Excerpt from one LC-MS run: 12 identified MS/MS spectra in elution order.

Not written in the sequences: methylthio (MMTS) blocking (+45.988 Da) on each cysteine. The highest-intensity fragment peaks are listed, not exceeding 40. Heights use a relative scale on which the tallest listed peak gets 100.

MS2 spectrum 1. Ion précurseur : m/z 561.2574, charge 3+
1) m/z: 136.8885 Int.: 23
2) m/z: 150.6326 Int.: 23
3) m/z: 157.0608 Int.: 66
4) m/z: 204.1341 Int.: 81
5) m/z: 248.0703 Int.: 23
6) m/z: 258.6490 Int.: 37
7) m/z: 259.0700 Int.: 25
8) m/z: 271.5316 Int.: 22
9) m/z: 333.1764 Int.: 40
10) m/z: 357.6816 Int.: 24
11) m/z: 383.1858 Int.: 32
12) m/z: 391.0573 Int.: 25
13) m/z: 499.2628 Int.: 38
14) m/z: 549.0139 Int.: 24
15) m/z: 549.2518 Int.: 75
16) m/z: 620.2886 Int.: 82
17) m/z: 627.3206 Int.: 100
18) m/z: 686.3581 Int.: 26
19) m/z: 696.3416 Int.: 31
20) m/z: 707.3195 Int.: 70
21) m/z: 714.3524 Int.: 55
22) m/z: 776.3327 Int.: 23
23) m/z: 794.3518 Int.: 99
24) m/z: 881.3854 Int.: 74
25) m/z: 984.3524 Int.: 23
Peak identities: {"204.1341": "y2 +GK", "333.1764": "y3 +E", "549.2518": "y5 +SE", "620.2886": "y6 +A", "707.3195": "y7 +S", "794.3518": "y8 +S", "881.3854": "y9 +S", "499.2628": "b5", "627.3206": "b6 +Q", "714.3524": "b7 +S", "357.6816": "b7++", "696.3416": "b7-H2O", "686.3581": "a7"}
Call: ASRPSQSSSSSASEEGK
Probability: 0.99
Formula: C64H108N22O31 | Precursor mass error: -2.8 ppm | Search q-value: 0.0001 | Observed mass: 1680.750 Da

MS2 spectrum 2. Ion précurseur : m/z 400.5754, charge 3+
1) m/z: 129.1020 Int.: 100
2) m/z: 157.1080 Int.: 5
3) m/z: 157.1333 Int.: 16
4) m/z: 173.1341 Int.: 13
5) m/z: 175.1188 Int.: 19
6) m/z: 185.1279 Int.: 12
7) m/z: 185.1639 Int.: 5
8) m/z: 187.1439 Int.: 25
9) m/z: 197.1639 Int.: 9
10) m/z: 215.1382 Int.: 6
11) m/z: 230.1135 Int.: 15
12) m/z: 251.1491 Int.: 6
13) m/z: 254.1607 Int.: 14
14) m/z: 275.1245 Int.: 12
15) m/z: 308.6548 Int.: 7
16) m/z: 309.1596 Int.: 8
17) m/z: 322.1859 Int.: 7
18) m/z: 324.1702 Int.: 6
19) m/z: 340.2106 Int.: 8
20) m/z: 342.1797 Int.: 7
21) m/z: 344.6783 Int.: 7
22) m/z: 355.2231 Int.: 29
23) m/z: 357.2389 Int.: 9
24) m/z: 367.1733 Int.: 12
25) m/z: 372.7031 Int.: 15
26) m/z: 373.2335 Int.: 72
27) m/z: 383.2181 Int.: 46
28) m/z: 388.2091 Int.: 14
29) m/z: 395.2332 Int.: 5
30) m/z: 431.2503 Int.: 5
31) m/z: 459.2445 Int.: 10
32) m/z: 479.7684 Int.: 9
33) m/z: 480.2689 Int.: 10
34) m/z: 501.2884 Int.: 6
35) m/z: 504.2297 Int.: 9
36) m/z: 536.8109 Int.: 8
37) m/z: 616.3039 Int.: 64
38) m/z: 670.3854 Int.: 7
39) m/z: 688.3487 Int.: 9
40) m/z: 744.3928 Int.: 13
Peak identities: {"175.1188": "y1 +R", "616.3039": "y5", "308.6548": "y5++", "744.3928": "y6 +K", "372.7031": "y6++", "479.7684": "y8++ +TI", "157.1080": "y1-H2O", "480.2689": "y8++ iso1"}
Call: KITIKPQTDR
Probability: 0.90
Formula: C52H94N16O16 | Precursor mass error: +0.8 ppm | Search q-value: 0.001 | Observed mass: 1198.704 Da

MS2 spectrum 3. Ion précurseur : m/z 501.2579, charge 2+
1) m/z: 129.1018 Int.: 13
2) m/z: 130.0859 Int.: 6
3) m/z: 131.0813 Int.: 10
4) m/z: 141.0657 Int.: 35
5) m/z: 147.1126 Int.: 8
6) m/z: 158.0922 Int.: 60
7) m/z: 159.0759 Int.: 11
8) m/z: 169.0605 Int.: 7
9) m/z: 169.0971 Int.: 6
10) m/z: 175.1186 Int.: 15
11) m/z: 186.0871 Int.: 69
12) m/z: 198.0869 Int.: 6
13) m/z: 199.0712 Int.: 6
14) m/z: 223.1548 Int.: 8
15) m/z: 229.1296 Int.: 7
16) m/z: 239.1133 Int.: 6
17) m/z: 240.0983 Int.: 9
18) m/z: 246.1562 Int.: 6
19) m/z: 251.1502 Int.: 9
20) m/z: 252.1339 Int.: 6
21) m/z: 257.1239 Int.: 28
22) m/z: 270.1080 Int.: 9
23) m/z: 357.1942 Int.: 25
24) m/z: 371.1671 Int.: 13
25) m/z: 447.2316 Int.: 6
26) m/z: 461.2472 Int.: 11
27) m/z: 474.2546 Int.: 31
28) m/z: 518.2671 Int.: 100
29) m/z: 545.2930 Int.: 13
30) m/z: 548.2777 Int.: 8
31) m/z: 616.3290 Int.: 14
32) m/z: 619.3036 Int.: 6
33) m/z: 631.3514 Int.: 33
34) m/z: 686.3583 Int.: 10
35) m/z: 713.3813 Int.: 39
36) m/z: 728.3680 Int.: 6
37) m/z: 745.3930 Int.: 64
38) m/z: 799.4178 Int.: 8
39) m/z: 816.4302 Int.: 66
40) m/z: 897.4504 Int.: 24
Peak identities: {"175.1186": "y1 +R", "246.1562": "y2 +A", "461.2472": "y4 +SQ", "518.2671": "y5 +G", "631.3514": "y6 +I", "745.3930": "y7 +N", "816.4302": "y8 +A", "186.0871": "b2 +NA", "257.1239": "b3 +A", "371.1671": "b4 +N", "728.3680": "y7-NH3", "169.0605": "b2-NH3", "239.1133": "b3-H2O", "240.0983": "b3-NH3", "158.0922": "a2", "229.1296": "a3"}
Call: NAANIGSQAR
Probability: 0.99
Formula: C39H68N16O15 | Precursor mass error: -3.7 ppm | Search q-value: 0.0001 | Observed mass: 1000.501 Da

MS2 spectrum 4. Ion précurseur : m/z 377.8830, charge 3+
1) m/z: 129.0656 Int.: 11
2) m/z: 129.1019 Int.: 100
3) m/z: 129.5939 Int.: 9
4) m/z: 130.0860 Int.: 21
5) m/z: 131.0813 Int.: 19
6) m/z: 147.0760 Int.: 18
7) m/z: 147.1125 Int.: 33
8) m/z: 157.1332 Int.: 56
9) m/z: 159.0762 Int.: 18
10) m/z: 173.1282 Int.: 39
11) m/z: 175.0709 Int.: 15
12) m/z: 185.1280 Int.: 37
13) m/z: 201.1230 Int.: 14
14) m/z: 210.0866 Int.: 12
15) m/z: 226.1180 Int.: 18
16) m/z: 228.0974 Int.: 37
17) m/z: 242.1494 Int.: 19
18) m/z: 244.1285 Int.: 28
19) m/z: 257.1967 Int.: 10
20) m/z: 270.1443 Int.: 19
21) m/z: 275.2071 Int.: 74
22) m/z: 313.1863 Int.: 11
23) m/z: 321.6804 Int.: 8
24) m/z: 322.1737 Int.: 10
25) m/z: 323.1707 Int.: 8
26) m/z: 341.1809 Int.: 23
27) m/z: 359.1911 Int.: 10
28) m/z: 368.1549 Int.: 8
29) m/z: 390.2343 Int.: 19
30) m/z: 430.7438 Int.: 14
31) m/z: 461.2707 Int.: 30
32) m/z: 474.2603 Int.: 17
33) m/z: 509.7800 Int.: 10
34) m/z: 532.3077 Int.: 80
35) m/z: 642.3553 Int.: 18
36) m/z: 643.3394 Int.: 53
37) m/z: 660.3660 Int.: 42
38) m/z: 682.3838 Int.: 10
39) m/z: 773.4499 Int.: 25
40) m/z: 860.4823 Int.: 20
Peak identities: {"147.1125": "y1 +K", "275.2071": "y2 +K", "390.2343": "y3 +D", "461.2707": "y4 +A", "532.3077": "y5 +A", "660.3660": "y6 +Q", "773.4499": "y7 +L", "860.4823": "y8 +S", "430.7438": "y8++", "474.2603": "y9++ +S", "509.7800": "y10++ +A", "185.1280": "b2 +IA", "359.1911": "b4 +SS", "129.1019": "y1-H2O", "130.0860": "y1-NH3", "257.1967": "y2-H2O", "129.5939": "y2-NH3++", "642.3553": "y6-H2O", "643.3394": "y6-NH3", "321.6804": "y6-H2O++", "322.1737": "y6-NH3++", "341.1809": "b4-H2O", "157.1332": "a2", "131.0813": "internal-AS-CO", "147.0760": "internal-SS-CO", "159.0762": "internal-AS", "173.1282": "internal-SL-CO", "175.0709": "internal-SS", "201.1230": "internal-SL", "242.1494": "internal-LQ", "244.1285": "internal-DK", "313.1863": "internal-LQA"}
Call: IASSLQAADKK
Probability: 0.99
Formula: C48H86N14O17 | Precursor mass error: -2.1 ppm | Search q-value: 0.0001 | Observed mass: 1130.627 Da

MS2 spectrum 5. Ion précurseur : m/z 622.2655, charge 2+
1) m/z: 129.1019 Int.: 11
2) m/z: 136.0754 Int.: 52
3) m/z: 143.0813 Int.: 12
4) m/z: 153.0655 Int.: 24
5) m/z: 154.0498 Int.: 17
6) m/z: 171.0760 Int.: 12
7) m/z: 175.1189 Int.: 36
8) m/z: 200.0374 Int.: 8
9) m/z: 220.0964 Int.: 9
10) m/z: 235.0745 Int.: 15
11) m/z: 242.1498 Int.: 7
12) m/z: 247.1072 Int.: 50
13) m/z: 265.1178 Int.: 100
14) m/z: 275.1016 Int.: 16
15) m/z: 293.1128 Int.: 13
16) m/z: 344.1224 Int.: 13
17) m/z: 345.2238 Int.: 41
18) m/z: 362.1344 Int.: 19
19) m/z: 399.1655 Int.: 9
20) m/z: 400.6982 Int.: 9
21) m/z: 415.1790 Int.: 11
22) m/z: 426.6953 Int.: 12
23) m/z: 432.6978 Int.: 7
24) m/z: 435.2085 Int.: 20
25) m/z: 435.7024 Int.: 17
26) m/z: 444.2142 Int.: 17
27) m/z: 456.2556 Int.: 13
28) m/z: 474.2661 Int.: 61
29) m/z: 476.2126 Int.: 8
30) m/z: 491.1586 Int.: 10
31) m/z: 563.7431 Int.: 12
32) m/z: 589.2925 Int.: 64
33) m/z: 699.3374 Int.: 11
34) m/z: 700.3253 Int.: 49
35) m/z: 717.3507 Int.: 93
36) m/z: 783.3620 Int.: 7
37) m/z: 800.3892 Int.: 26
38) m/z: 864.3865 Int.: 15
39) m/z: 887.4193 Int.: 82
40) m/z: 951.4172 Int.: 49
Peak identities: {"175.1189": "y1 +R", "345.2238": "y3 +GL", "474.2661": "y4 +E", "589.2925": "y5 +D", "717.3507": "y6 +Q", "864.3865": "y7 +M(+15.99)", "432.6978": "y7++", "951.4172": "y8 +S", "476.2126": "y8++", "293.1128": "b2 +EY", "456.2556": "y4-H2O", "699.3374": "y6-H2O", "700.3253": "y6-NH3", "800.3892": "y7-CH4SO", "400.6982": "y7-CH4SO++", "887.4193": "y8-CH4SO", "444.2142": "y8-CH4SO++", "275.1016": "b2-H2O", "362.1344": "b3-H2O", "265.1178": "a2", "235.0745": "internal-SM(+15.99)", "415.1790": "internal-DEGL", "136.0754": "imm(Y)"}
Call: EYSM(+15.99)QDEGLR
Probability: 0.99
Formula: C50H78N14O21S | Precursor mass error: -1.8 ppm | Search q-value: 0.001 | Observed mass: 1242.516 Da

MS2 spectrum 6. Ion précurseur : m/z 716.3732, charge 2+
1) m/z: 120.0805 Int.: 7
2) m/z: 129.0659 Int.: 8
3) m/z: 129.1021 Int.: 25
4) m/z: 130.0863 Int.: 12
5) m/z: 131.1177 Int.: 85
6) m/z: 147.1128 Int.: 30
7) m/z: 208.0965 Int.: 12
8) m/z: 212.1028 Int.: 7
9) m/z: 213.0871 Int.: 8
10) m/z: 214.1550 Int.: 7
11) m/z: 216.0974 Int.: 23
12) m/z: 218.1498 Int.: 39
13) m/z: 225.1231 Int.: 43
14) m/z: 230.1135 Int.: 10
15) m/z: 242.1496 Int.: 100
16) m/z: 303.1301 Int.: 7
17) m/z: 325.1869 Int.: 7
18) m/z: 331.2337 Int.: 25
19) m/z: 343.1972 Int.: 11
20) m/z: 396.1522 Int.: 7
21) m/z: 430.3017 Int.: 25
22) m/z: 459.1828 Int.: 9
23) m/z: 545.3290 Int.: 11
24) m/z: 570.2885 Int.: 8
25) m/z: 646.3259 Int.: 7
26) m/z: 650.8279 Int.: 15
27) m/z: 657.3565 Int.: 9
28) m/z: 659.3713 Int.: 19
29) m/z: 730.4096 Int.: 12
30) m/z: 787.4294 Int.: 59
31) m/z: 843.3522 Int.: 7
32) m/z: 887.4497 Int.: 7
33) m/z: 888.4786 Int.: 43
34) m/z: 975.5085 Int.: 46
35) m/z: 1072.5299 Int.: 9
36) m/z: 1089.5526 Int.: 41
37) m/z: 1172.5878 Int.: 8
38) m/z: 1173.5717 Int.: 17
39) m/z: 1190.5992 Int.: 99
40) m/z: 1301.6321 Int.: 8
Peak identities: {"147.1128": "y1 +K", "218.1498": "y2 +A", "331.2337": "y3 +L", "430.3017": "y4 +V", "545.3290": "y5 +D", "659.3713": "y6 +N", "730.4096": "y7 +A", "787.4294": "y8 +G", "888.4786": "y9 +T", "975.5085": "y10 +S", "1089.5526": "y11 +N", "1190.5992": "y12 +T", "242.1496": "b2 +LQ", "343.1972": "b3 +T", "129.1021": "y1-H2O", "130.0863": "y1-NH3", "1072.5299": "y11-NH3", "1172.5878": "y12-H2O", "1173.5717": "y12-NH3", "1301.6321": "y13-NH3", "650.8279": "y13-H2O++", "225.1231": "b2-NH3", "325.1869": "b3-H2O", "214.1550": "a2", "129.0659": "internal-GA", "212.1028": "internal-QT-H2O", "216.0974": "internal-TN", "230.1135": "internal-QT", "303.1301": "internal-TNS"}
Call: LQTNSTGANDVLAK
Probability: 0.99
Formula: C59H102N18O23 | Precursor mass error: -3.3 ppm | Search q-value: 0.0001 | Observed mass: 1430.732 Da

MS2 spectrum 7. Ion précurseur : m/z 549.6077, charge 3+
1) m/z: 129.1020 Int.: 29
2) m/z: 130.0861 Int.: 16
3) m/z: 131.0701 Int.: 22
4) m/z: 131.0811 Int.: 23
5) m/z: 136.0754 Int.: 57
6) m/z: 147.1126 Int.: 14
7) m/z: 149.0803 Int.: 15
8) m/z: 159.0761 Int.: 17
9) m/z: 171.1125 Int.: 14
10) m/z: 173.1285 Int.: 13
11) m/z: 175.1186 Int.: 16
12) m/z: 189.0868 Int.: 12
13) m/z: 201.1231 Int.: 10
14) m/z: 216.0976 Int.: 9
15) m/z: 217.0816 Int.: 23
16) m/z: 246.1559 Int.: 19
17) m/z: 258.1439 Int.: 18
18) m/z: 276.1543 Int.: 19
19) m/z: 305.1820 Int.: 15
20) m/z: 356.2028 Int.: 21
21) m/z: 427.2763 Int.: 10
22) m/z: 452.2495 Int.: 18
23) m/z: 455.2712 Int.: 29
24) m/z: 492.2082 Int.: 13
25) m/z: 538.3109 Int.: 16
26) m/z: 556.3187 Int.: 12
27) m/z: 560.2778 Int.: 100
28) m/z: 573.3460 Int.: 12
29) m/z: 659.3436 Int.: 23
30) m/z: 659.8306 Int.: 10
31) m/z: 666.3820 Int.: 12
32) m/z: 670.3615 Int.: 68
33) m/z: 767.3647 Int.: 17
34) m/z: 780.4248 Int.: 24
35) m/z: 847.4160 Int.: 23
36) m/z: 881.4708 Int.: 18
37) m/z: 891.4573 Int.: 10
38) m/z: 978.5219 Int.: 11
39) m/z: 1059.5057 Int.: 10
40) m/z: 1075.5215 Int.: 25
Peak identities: {"147.1126": "y1 +K", "276.1543": "y2 +E", "847.4160": "y7", "1075.5215": "y9 +EV", "767.3647": "y13++", "201.1231": "b2 +IS", "129.1020": "y1-H2O", "130.0861": "y1-NH3", "258.1439": "y2-H2O", "173.1285": "a2"}
Call: ISELEEVKQEADEK
Probability: 0.90
Formula: C69H115N17O29 | Precursor mass error: -2.1 ppm | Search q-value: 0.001 | Observed mass: 1645.801 Da
Probably co-isolated: RQAVTNPTNTLFGTK, charge 3, m/z 549.96; its peaks: y3 305.1820, b3 356.2028, y4 452.2495, b4 455.2712, b5 556.3187, y6 666.3820, b6 670.3615, y7 780.4248, y8 881.4708, y9 978.5219

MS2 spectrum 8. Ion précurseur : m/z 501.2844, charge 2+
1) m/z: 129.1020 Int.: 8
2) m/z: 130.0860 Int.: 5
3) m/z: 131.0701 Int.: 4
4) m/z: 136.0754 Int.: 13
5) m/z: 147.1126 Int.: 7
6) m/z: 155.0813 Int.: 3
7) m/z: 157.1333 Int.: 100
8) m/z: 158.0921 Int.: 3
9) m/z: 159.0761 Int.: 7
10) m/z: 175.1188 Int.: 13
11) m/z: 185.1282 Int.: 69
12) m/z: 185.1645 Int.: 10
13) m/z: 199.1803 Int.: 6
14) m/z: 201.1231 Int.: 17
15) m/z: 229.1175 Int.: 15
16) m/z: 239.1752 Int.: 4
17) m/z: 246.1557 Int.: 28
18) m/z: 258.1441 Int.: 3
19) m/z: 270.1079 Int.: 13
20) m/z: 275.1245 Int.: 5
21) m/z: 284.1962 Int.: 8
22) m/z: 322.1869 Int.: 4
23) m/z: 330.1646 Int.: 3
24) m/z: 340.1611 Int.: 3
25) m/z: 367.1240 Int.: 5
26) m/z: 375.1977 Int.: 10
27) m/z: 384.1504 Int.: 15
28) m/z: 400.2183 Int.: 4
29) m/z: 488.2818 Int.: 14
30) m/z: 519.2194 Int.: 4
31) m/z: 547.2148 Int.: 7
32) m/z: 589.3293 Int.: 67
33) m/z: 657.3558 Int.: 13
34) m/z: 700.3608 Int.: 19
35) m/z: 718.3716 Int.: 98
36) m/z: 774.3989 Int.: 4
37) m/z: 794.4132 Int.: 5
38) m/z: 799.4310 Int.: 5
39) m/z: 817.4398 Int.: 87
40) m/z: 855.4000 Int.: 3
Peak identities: {"175.1188": "y1 +R", "246.1557": "y2 +A", "375.1977": "y3 +E", "488.2818": "y4 +L", "589.3293": "y5 +T", "718.3716": "y6 +E", "817.4398": "y7 +V", "185.1282": "b2 +AL", "284.1962": "b3 +V", "158.0921": "y1-NH3", "700.3608": "y6-H2O", "799.4310": "y7-H2O", "400.2183": "y7-H2O++", "157.1333": "a2", "201.1231": "internal-VE-CO", "229.1175": "internal-VE", "330.1646": "internal-VET"}
Call: ALVETLEAR
Probability: 0.99
Formula: C43H76N12O15 | Precursor mass error: -1.1 ppm | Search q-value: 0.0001 | Observed mass: 1000.554 Da

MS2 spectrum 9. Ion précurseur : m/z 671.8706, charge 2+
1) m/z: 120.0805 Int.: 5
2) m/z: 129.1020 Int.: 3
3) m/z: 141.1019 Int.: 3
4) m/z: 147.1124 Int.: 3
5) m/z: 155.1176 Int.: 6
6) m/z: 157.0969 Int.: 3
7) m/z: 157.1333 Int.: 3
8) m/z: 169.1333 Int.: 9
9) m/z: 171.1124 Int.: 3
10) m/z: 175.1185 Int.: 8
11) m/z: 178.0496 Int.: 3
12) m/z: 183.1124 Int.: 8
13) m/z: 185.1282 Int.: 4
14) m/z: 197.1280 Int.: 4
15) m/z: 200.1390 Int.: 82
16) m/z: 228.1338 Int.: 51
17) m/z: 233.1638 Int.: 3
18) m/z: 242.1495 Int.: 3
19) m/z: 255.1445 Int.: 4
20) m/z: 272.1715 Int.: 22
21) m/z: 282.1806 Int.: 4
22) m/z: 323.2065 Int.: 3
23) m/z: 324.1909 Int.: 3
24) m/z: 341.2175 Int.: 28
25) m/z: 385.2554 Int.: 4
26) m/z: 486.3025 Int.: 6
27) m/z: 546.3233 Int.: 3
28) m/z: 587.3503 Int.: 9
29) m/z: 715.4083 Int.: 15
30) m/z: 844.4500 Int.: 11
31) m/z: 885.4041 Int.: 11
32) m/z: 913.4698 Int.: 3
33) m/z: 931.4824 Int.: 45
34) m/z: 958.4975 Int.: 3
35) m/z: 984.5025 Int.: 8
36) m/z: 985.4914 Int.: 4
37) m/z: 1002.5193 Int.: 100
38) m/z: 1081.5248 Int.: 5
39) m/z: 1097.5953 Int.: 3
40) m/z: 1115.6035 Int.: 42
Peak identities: {"175.1185": "y1 +R", "272.1715": "y2 +P", "385.2554": "y3 +I", "486.3025": "y4 +T", "587.3503": "y5 +T", "715.4083": "y6 +Q", "844.4500": "y7 +E", "931.4824": "y8 +S", "1002.5193": "y9 +A", "1115.6035": "y10 +I", "228.1338": "b2 +NL", "341.2175": "b3 +I", "255.1445": "y2-NH3", "913.4698": "y8-H2O", "984.5025": "y9-H2O", "985.4914": "y9-NH3", "1097.5953": "y10-H2O", "323.2065": "b3-H2O", "324.1909": "b3-NH3", "200.1390": "a2", "157.1333": "internal-IA-CO", "185.1282": "internal-IA"}
Call: NLIASEQTTIPR
Probability: 0.99
Formula: C57H99N17O20 | Precursor mass error: +1.1 ppm | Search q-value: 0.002 | Observed mass: 1341.727 Da

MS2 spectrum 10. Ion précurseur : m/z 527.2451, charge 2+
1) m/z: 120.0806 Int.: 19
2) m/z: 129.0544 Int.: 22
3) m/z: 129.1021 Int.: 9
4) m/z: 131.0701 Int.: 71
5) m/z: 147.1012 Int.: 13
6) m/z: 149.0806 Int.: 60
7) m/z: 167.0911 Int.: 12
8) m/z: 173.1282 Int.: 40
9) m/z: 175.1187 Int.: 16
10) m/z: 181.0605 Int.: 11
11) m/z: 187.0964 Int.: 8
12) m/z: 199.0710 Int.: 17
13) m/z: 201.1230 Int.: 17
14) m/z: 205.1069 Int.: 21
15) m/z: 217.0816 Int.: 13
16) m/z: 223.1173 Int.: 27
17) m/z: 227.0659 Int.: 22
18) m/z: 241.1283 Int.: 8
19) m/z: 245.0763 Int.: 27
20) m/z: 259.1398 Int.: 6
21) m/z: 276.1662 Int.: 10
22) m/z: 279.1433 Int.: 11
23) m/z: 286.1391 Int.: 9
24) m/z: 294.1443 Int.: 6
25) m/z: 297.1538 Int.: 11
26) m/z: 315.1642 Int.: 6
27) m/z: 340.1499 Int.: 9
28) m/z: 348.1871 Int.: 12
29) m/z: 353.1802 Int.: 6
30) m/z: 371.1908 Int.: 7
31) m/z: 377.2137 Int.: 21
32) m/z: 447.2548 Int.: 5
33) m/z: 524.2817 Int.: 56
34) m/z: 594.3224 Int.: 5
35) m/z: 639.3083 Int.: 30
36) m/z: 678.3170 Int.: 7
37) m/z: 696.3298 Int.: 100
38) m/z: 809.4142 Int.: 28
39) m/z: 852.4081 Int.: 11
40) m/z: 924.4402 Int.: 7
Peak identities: {"175.1187": "y1 +R", "276.1662": "y2 +T", "377.2137": "y3 +T", "524.2817": "y4 +F", "639.3083": "y5 +D", "696.3298": "y6 +G", "809.4142": "y7 +L", "924.4402": "y8 +D", "245.0763": "b2 +ED", "259.1398": "y2-NH3", "678.3170": "y6-H2O", "227.0659": "b2-H2O", "340.1499": "b3-H2O", "217.0816": "a2", "286.1391": "internal-DLG", "120.0806": "imm(F)"}
Call: EDLGDFTTR
Probability: 0.99
Formula: C44H68N12O18 | Precursor mass error: -1.7 ppm | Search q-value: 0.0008 | Observed mass: 1052.476 Da

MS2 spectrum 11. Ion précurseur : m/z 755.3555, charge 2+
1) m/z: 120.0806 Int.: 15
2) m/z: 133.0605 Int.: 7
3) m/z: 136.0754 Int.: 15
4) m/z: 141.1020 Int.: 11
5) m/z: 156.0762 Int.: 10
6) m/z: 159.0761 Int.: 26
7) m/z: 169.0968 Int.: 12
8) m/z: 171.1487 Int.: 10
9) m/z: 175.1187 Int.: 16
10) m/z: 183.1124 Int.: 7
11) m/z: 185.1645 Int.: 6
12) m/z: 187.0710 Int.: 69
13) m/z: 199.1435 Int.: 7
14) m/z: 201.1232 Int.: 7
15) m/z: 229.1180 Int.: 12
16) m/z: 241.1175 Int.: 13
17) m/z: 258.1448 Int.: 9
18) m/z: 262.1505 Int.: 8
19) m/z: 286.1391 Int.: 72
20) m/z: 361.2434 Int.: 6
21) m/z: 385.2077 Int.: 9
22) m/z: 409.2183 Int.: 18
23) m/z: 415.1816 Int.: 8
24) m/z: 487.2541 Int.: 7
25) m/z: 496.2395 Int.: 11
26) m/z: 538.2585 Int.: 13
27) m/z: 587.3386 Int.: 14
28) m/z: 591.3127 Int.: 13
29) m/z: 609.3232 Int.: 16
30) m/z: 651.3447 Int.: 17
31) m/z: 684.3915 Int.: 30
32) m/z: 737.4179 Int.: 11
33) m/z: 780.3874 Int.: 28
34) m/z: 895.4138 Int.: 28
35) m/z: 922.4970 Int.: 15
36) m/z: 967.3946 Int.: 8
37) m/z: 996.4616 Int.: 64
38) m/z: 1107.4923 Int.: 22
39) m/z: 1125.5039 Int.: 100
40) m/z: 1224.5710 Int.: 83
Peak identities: {"175.1187": "y1 +R", "262.1505": "y2 +S", "409.2183": "y3 +F", "538.2585": "y4 +E", "651.3447": "y5 +L", "780.3874": "y6 +E", "895.4138": "y7 +D", "996.4616": "y8 +T", "1125.5039": "y9 +E", "1224.5710": "y10 +V", "187.0710": "b2 +DA", "286.1391": "b3 +V", "385.2077": "b4 +V", "1107.4923": "y9-H2O", "496.2395": "b5-H2O", "159.0761": "a2", "258.1448": "a3", "171.1487": "internal-VV-CO", "199.1435": "internal-VV", "201.1232": "internal-VE-CO", "229.1180": "internal-VE", "120.0806": "imm(F)"}
Call: DAVVETDELEFSR
Probability: 0.99
Formula: C64H100N16O26 | Precursor mass error: -2.0 ppm | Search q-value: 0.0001 | Observed mass: 1508.696 Da

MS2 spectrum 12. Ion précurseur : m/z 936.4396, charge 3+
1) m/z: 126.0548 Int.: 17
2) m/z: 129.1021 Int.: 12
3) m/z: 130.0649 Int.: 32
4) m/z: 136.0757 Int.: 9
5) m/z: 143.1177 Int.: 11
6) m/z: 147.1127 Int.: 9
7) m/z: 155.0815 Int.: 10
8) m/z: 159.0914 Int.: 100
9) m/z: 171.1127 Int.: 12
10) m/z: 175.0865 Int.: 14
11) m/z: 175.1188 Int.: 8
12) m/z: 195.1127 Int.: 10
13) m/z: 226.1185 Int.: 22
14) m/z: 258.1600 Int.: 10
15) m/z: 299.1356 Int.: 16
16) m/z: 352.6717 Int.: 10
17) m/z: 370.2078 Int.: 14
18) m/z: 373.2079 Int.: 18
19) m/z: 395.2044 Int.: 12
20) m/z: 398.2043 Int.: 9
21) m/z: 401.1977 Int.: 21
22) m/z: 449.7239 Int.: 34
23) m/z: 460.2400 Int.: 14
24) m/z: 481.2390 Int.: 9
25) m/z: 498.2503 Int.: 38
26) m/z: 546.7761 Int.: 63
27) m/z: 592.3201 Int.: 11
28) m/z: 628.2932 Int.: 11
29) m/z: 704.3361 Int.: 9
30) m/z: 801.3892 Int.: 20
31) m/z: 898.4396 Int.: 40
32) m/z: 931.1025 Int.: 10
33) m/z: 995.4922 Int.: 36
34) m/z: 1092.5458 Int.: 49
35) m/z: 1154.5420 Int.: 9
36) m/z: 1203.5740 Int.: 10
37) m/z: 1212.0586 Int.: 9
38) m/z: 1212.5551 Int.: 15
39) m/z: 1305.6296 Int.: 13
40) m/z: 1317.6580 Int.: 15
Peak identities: {"175.1188": "y1 +R", "395.2044": "y3 +YG", "704.3361": "y6 +PPD", "352.6717": "y6++", "801.3892": "y7 +P", "401.1977": "y7++", "898.4396": "y8 +P", "449.7239": "y8++", "995.4922": "y9 +P", "498.2503": "y9++", "1092.5458": "y10 +P", "546.7761": "y10++", "1317.6580": "y12 +PQ", "1203.5740": "y11-NH3", "143.1177": "internal-VA-CO", "171.1127": "internal-VA", "195.1127": "internal-PP", "226.1185": "internal-PQ", "136.0757": "imm(Y)"}
Call: MSSVASSVFSQDYTPQPPPPPPDYGR
Probability: 0.90
Formula: C125H183N31O41S | Precursor mass error: +2.2 ppm | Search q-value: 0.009 | Observed mass: 2806.297 Da

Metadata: Sample source (organism): Marchantia polymorpha. The enzyme used for digestion was trypsin. Instrument used: Orbitrap Exploris 480. Fragmentation used: HCD.